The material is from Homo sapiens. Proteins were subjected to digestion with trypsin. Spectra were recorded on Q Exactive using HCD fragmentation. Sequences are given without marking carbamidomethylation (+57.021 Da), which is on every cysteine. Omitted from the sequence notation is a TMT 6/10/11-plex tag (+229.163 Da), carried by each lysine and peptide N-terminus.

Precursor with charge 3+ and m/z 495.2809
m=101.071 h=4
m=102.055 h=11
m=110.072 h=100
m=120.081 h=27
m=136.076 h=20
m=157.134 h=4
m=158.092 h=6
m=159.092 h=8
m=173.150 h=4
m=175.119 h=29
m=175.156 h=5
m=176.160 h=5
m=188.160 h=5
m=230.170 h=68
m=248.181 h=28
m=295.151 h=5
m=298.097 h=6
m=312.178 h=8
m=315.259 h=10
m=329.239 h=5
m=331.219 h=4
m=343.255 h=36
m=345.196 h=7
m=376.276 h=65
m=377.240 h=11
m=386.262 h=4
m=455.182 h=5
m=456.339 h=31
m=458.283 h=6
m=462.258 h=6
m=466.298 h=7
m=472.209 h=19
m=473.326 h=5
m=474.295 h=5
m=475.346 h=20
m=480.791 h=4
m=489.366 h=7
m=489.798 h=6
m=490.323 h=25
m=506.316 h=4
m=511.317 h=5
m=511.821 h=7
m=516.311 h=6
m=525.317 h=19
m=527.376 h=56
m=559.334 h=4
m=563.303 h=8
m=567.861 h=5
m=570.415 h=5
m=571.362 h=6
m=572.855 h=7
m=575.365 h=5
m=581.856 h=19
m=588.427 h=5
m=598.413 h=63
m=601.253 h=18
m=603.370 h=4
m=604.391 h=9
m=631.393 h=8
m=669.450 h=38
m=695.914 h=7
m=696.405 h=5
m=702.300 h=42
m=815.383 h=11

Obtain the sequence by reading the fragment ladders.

The precursor at m/z 495.2809, charge 3+, has a neutral mass of 1482.821 Da.

y series, C-terminal residue first, counted from water plus a proton (19.018):
y1 175.119: +156.101 = R
y2 312.178: +137.059 = H
y3 472.209: +160.031 = C(+57.02)
y4 601.253: +129.044 = E
y5 702.300: +101.047 = T
y6 815.383: +113.083 = L/I
MH+ minus the last y ion: 668.45 = an unread stretch

Stepping through the b ions from the N-terminus, beginning from a proton (1.007):
b1 343.255: +342.248 = L/I with the terminal +229.16
b2 456.339: +113.084 = L/I
b3 527.376: +71.037 = A
b4 598.413: +71.037 = A
b5 669.450: +71.037 = A

Sequence matched: ILAAALTECHR (theoretical mass 1482.818 Da). The steps do not tell L from I, so the letters chosen there are not shown by the ladders.

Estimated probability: 99%
Fragment assignments: 175.119 [y1] | 312.178 [y2] | 472.209 [y3] | 601.253 [y4] | 702.300 [y5] | 815.383 [y6] | 343.255 [b1] | 456.339 [b2] | 527.376 [b3] | 598.413 [b4] | 669.450 [b5] | 158.092 [y1-NH3] | 295.151 [y2-NH3] | 455.182 [y3-NH3] | 315.259 [a1] | 570.415 [a4] | 298.097 [internal CH] | 102.055 [imm(E)] | 110.072 [imm(H)] | 230.170 [intact tag]